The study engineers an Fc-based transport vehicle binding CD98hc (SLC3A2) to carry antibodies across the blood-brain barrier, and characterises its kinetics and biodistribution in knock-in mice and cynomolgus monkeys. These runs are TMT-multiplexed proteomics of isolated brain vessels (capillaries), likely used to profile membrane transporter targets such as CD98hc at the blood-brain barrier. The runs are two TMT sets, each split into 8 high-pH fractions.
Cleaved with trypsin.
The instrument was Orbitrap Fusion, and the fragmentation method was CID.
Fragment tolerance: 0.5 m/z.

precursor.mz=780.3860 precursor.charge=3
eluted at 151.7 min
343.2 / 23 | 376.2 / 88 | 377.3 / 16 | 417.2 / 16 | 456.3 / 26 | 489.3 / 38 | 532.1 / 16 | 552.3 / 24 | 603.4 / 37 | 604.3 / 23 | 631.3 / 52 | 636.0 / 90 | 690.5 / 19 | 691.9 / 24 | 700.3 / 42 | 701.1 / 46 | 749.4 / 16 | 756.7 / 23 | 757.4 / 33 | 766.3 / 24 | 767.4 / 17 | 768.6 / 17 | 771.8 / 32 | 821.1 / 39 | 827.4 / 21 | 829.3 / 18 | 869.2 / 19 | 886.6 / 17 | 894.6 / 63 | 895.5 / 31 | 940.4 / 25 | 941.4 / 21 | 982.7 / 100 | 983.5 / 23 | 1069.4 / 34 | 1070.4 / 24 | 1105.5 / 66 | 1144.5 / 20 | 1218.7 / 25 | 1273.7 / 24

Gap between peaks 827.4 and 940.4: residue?
Subtraction gives 113.0, which matches the residue mass of leucine or isoleucine (L/I) (113.1).

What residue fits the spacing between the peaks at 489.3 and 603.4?
With a residue mass of 114.0, asparagine (N) matches the gap of 114.1.

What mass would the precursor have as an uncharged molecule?
The calculation (m/z − 1.00728) × 3 returns 2338.136 Da.

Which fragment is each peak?
376.2	y1 +K[+229.1629]
489.3	y2 +I
603.4	y3 +N
766.3	y4 +Y
636.0	y9 2+
700.3	y10 2+ +E
757.4	y11 2+ +L
821.1	y12 2+ +Q
552.3	b5
827.4	b7 +FQ
940.4	b8 +L
1069.4	b9 +E
869.2	b15 2+
982.7	b17 2+ +NI
749.4	y4-NH3
894.6	y13 2+ or y6
377.3	y1 isotope
1070.4	b9 isotope

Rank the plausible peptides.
{"SSYDVFQLEFNDGAYNIK[+229.1629]": "confident, 99%"}

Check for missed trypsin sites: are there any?
No missed cleavages.

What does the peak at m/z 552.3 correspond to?
m/z: 552.3 | Ion: b5 | Description: the first 5 residues (SSYDV), charge 1+

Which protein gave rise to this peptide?
Fascin (FSCN1, Q16658), residues 409 to 426.